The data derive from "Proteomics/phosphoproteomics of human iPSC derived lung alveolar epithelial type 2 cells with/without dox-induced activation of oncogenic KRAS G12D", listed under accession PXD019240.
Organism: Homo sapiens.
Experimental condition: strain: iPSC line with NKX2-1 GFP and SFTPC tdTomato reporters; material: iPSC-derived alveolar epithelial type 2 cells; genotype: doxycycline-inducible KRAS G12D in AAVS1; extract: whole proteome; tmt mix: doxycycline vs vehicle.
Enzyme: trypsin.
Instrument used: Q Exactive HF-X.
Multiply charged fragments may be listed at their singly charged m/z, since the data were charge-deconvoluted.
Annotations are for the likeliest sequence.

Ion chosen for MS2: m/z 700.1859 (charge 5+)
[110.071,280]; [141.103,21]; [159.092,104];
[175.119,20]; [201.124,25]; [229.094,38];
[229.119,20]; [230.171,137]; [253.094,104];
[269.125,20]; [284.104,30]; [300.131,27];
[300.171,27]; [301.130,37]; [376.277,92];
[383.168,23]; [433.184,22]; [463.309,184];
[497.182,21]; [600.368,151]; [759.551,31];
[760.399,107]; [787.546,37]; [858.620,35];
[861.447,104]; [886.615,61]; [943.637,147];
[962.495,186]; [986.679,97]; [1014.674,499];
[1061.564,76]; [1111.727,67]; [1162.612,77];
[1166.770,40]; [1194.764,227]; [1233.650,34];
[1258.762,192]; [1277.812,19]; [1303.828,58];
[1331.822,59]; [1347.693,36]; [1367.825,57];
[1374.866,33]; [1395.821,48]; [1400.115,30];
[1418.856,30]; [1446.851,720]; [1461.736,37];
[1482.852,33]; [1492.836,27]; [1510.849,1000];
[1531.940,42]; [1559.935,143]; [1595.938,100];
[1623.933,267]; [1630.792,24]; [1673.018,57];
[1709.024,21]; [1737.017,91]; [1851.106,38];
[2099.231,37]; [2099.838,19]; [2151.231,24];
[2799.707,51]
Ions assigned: 376.28 is y1, 463.31 is y2, 600.37 is y3, 760.40 is y4, 861.45 is y5, 962.50 is y6, 1061.56 is y7, 1162.61 is y8, 1233.65 is y9, 1347.69 is y10, 1461.74 is y11, 787.55 is b3, 886.62 is b4, 943.64 is b5, 1014.67 is b6, 1111.73 is b7, 1258.76 is b8, 1395.82 is b9, 1510.85 is b10, 1623.93 is b11, 1737.02 is b12, 1630.79 is y12-NH3, 1194.76 is b8-CH4SO, 1331.82 is b9-CH4SO, 1446.85 is b10-CH4SO, 1492.84 is b10-H2O, 1559.94 is b11-CH4SO, 1673.02 is b12-CH4SO, 759.55 is a3, 858.62 is a4, 986.68 is a6, 1367.83 is a9, 1482.85 is a10, 1595.94 is a11, 1709.02 is a12, 201.12 is internal-TV, 229.09 is internal-NN, 229.12 is internal-DL, 253.09 is internal-HD, 300.13 is internal-NNA, 300.17 is internal-LW, 301.13 is internal-WN, 497.18 is internal-PM(+15.99)HD, 110.07 is immonium H, 159.09 is immonium W, 230.17 is intact tag
Top candidate: (+229.16)-SK(+229.16)IVGAPM(+15.99)HDLLLWNNATVTTC(+57.02)HSK(+229.16) - 99%
Modifications: a TMT 6/10/11-plex tag on the N-terminus, a TMT 6/10/11-plex tag on K2, oxidation on M8, carbamidomethylation on C22 and a TMT 6/10/11-plex tag on K25
Precursor mass error: -0.2 ppm
Intensity explained: 91%
Source protein: C-1-tetrahydrofolate synthase, cytoplasmic (MTHFD1, P11586)
Location: 174-198
Species: Homo sapiens